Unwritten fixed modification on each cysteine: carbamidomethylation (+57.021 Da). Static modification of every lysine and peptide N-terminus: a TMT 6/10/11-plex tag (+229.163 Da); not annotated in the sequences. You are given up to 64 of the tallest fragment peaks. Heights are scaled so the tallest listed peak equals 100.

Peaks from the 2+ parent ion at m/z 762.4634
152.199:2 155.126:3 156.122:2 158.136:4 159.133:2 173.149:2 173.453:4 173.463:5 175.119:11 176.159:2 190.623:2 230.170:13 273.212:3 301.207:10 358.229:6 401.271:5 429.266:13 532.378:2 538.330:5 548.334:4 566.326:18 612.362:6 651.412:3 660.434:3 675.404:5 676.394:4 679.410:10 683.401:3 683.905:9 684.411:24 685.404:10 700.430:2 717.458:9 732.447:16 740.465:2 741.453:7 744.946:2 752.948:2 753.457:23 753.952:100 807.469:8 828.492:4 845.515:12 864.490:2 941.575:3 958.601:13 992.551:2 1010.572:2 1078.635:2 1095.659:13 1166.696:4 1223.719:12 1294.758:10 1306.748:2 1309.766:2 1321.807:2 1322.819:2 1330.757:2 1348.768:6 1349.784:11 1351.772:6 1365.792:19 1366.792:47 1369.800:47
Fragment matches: y1 at 175.119; y2 at 532.378; y4 at 660.434; y5 at 717.458; y6 at 845.515; y7 at 958.601; y8 at 1095.659; y8++ at 548.334; y9 at 1166.696; y10 at 1223.719; y10++ at 612.362; b1 at 301.207; b2 at 358.229; b3 at 429.266; b4 at 566.326; b5 at 679.410; b6 at 807.469; b7 at 864.490; b9 at 992.551; b10++ at 675.404; y5-NH3 at 700.430; y6-NH3 at 828.492; y7-NH3 at 941.575; y8-NH3 at 1078.635; a1 at 273.212; a3 at 401.271; a4 at 538.330; a5 at 651.412; p-H2O++ at 753.457; p-NH3++ at 753.952; whole tag at 230.170
Interpretation: AGAHLQGGAKR (prob. 0.99)
Molecular formula: C60[13C]8H116N20[15N]2O17 | Calculated mass: 1522.9098 Da | Mass error: +1.6 ppm | Backbone bonds with an ion: 9 of 10 | Protein match: Glyceraldehyde-3-phosphate dehydrogenase (GAPDH, P04406) | Species: Homo sapiens | Measured neutral mass: 1522.912 Da | Residues whose order the peaks leave open: G8-A9

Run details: The sample is from Homo sapiens. The proteins had been digested by trypsin. Peptides were fragmented with HCD and the spectra were recorded on Orbitrap Fusion.